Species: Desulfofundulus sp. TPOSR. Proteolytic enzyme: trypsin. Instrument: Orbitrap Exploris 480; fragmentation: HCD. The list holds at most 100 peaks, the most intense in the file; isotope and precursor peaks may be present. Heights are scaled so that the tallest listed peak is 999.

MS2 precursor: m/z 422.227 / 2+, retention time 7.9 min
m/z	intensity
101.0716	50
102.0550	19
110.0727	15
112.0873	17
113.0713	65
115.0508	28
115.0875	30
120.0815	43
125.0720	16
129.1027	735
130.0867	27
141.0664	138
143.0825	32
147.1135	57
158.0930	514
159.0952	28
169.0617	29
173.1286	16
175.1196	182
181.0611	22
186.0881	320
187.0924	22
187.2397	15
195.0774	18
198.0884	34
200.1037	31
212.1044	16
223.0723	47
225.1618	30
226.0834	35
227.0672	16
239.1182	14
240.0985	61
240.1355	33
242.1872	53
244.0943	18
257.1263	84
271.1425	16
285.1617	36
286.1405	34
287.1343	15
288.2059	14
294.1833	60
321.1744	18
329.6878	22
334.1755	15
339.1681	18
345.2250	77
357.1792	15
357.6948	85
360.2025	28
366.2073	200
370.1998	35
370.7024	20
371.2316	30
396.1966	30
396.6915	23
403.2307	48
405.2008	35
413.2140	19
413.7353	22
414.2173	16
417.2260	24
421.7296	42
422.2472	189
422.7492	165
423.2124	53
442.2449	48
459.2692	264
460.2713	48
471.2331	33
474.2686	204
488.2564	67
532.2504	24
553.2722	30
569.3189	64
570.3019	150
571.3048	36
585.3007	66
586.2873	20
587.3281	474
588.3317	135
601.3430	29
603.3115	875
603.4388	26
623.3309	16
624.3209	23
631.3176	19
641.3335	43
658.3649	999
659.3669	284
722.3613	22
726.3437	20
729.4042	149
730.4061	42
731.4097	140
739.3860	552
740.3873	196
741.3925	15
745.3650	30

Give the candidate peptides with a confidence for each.
1. NAAQNGIR (99%)

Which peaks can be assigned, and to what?
175.12 y1+ | 288.21 y2+ | 345.23 y3+ | 459.27 y4+ | 587.33 y5+ | 658.36 y6+ | 329.69 y6++ | 729.40 y7+ | 186.09 b2+ | 257.13 b3+ | 442.24 y4-NH3+ | 570.30 y5-NH3+ | 641.33 y6-NH3+ | 321.17 y6-NH3++ | 169.06 b2-NH3+ | 239.12 b3-H2O+ | 240.10 b3-NH3+ | 158.09 a2+ | 115.09 internal-AA-CO | 143.08 internal-AA | 200.10 internal-AQ | 271.14 internal-AAQ | 413.21 internal-QNGI | 101.07 immonium Q | 112.09 immonium R-NH3 | 159.10 a2+ isotope | 187.09 b2+ isotope | 460.27 y4+ isotope | 571.30 y5-NH3+ isotope | 588.33 y5+ isotope | 659.37 y6+ isotope | 730.41 y7+ isotope

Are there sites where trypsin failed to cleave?
No missed cleavages.

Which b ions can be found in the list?
b2 and b3.

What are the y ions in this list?
y1, y2, y3, y4, y5, y6 and y7.

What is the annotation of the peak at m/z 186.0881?
What appears at m/z 186.0881 is b2+, namely the first 2 residues (NA), charge 1+.